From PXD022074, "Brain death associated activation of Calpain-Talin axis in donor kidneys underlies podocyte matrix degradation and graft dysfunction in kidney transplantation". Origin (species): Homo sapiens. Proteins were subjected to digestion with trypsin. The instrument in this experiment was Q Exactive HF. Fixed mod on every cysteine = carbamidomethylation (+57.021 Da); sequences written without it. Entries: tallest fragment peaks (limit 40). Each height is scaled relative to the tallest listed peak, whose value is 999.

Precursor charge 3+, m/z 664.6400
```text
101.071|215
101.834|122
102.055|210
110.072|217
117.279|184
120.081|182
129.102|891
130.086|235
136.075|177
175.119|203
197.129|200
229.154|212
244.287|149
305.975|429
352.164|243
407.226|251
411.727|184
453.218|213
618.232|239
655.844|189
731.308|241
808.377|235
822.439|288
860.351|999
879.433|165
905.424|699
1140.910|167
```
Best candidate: DCDRAIEINPDSAQPYK
Match confidence: 90%
Modified residues: only the fixed ones | Elemental formula: C83H130N24O31S | Theoretical neutral mass: 1990.9055 Da | Error: -3.7 ppm | Explained intensity: 56% | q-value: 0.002 | Measured neutral mass: 1990.898 Da | Stretches of unproven order: D1-I6, I8-N9, D11-Q14, P15-K17
Peak annotations:
```text
101.071|215 <imm(Q)>
101.834|122 <?>
102.055|210 <imm(E)>
110.072|217 <?>
117.279|184 <?>
120.081|182 <?>
129.102|891 <y1-H2O>
130.086|235 <y1-NH3>
136.075|177 <imm(Y)>
175.119|203 <?>
197.129|200 <?>
229.154|212 <?>
244.287|149 <?>
305.975|429 <?>
352.164|243 <?>
407.226|251 <y3>
411.727|184 <?>
453.218|213 <y8^2>
618.232|239 <?>
655.844|189 <?>
731.308|241 <b6>
808.377|235 <y7>
822.439|288 <?>
860.351|999 <b7>
879.433|165 <?>
905.424|699 <y8>
1140.910|167 <?>
```